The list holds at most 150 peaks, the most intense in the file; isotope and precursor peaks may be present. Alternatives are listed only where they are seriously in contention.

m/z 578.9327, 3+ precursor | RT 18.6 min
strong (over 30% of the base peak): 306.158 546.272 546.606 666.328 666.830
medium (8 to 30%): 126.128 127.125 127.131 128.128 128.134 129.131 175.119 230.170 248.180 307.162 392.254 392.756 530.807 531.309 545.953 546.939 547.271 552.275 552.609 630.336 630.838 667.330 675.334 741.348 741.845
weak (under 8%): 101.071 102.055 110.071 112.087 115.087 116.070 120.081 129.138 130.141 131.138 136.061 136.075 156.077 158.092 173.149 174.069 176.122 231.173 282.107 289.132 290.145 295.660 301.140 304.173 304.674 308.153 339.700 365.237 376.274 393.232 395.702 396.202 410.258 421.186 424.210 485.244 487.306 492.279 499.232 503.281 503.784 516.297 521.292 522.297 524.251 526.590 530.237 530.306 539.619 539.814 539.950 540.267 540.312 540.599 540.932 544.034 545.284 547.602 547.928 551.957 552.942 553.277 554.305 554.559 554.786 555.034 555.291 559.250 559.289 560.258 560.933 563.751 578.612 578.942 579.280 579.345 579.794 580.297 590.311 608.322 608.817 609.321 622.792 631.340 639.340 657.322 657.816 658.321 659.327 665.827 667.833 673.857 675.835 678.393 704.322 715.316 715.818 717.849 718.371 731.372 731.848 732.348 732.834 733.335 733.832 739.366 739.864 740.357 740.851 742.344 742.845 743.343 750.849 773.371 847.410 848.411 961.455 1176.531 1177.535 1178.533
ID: [TMT6plex]-YQS[Phospho]QENVRDMR
ID confidence: 99%
Alternative assignments: none in contention
Mods: a TMT 6/10/11-plex tag on the N-terminus and phosphorylation on S3 | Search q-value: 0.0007 | Protein match: Pleckstrin homology domain-containing family A member 6 isoform X1 (plekha6, A0AC58GSS8) | Species: Danio rerio | Precursor neutral mass: 1733.776 Da
Fragment matches: imm Q at 101.071, imm E at 102.055, imm R-NH3 at 112.087, reporter at 126.128, reporter at 127.125, reporter at 127.131, reporter at 128.128, reporter at 128.134, reporter at 129.131, reporter at 129.138, reporter at 130.141, reporter at 131.138, imm Y at 136.075, y1-NH3+ at 158.092, y1+ at 175.119, y1+ isotope at 176.122, tag ion at 230.170, tag ion isotope at 231.173, y2-NH3+ at 289.132, y2+ at 306.158, y2+ isotope at 307.162, a1+ at 365.237, b1+ at 393.232, y6++ at 395.702, y6++ isotope at 396.202, y3+ at 421.186, NVRD internal at 485.244, b2-H2O+ at 503.281, b2+ at 521.292, b2+ isotope at 522.297, y8++ at 524.251, parent-H3PO4+++ at 546.272, parent-H3PO4+++ isotope at 546.606, parent-H3PO4+++ 2nd isotope at 546.939, parent-H3PO4+++ 3rd isotope at 547.271, y4-NH3+ at 560.258, b3-H3PO4+ at 590.311, b8-H3PO4++ at 608.817, b8-H3PO4++ isotope at 609.321, y10-H3PO4++ at 622.792, y5-NH3+ at 659.327, b9-H3PO4++ at 666.328, b9-H3PO4++ isotope at 666.830, b9-H3PO4++ 2nd isotope at 667.330, b9-H3PO4++ 3rd isotope at 667.833, b9++ at 715.316, b9++ isotope at 715.818, b4-H3PO4+ at 718.371, b10-H3PO4++ at 731.848, b10-H3PO4++ isotope at 732.348, y6-NH3+ at 773.371, b5-H3PO4+ at 847.410, b5-H3PO4+ isotope at 848.411, b6-H3PO4+ at 961.455

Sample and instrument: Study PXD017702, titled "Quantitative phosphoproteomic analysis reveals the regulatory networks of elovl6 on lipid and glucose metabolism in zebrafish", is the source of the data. The sample was prepared from Danio rerio. Recorded for this sample: material: liver; extract: IMAC phosphopeptide enrichment; tmt mix: wild type and elovl6 knockout livers. The protease used was trypsin. MS instrument: Q Exactive Plus | fragmentation: HCD.